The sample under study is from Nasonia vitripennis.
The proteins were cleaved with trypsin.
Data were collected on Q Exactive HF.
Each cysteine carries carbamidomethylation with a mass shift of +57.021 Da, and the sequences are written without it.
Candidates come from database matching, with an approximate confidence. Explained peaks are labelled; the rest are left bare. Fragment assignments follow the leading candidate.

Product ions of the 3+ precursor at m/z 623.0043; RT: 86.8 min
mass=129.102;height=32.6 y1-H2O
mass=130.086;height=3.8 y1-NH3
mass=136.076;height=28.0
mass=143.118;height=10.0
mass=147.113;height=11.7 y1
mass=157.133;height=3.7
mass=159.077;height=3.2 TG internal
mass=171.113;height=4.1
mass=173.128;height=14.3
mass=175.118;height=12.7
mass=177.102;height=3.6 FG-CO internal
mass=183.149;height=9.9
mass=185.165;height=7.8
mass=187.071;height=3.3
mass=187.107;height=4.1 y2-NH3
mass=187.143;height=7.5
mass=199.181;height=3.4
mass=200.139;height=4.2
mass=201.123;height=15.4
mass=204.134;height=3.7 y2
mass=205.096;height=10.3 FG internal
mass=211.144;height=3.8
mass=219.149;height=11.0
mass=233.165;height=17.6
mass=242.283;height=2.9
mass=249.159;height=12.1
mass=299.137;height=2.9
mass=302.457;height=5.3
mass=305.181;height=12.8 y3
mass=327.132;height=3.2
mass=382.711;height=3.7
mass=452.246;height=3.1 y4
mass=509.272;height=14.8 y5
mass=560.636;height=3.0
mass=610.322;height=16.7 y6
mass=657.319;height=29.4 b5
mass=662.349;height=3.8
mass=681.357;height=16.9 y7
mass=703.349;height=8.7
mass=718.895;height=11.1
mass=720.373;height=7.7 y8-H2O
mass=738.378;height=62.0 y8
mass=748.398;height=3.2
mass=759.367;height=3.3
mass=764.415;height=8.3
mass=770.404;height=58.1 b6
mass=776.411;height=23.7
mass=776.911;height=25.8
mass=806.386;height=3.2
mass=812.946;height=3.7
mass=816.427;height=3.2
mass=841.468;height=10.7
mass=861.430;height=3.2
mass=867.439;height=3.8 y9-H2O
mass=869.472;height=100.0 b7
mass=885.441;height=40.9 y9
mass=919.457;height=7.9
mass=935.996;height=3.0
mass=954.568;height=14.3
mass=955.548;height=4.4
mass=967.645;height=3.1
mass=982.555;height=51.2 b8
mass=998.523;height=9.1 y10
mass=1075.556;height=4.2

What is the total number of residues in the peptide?
17 residues long.

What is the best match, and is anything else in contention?
1. [Acetyl]-TERLDLVIFGATGFTGK (99%)

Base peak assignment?
m/z 869.472 is b7: the first 7 residues (TERLDLV), charge 1+.

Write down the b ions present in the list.
b5, b6, b7 and b8.

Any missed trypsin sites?
Cleavage was missed after R3, for a total of 1.

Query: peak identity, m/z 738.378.
The peak at m/z 738.378 comes from y8, that is, the last 8 residues (GATGFTGK), charge 1+.